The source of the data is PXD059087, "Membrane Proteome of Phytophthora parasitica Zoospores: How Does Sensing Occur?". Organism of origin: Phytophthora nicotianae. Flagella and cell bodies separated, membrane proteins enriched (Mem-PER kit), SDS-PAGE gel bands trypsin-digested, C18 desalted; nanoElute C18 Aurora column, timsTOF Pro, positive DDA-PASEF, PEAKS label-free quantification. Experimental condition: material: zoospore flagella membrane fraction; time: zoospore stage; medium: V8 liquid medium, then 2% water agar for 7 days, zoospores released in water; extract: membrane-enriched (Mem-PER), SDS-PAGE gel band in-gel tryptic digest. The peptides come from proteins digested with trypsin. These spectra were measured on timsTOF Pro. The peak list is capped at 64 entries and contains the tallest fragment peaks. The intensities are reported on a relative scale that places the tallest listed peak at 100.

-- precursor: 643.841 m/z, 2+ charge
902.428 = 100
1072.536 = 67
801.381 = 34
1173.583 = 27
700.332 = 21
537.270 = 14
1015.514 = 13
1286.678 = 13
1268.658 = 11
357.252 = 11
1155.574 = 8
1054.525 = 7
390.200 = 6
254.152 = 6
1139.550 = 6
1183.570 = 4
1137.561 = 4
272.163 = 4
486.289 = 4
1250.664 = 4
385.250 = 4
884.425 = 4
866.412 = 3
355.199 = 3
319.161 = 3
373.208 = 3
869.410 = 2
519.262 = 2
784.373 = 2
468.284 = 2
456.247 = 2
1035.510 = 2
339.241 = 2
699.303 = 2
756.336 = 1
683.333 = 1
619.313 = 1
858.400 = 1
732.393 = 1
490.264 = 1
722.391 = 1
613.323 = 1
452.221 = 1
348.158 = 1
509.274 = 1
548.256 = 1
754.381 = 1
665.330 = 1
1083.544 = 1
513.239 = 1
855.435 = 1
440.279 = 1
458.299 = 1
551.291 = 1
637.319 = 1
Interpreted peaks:
y3	319.161
y4	390.200
y5	537.270
y6	700.332
y7	801.381
y8	902.428
y9	1015.514
y10	1072.536
y11	1173.583
b3	272.163
b4	385.250
b5	486.289
b10	1083.544
y5-H2O	519.262
y8-H2O	884.425
y10-H2O	1054.525
y11-H2O	1155.574
b3-H2O	254.152
b5-H2O	468.284
b7-H2O	732.393
a4	357.252
a5	458.299
internal-TGIT	373.208
internal-TTYF	513.239
Best match: LTGITTYFADGK - confident, 99%
Modifications: none | Chemical formula: C59H91N13O19 | Calculated mass: 1285.6554 Da | Intensity explained: 81% | Order not shown by the fragments: G11-K12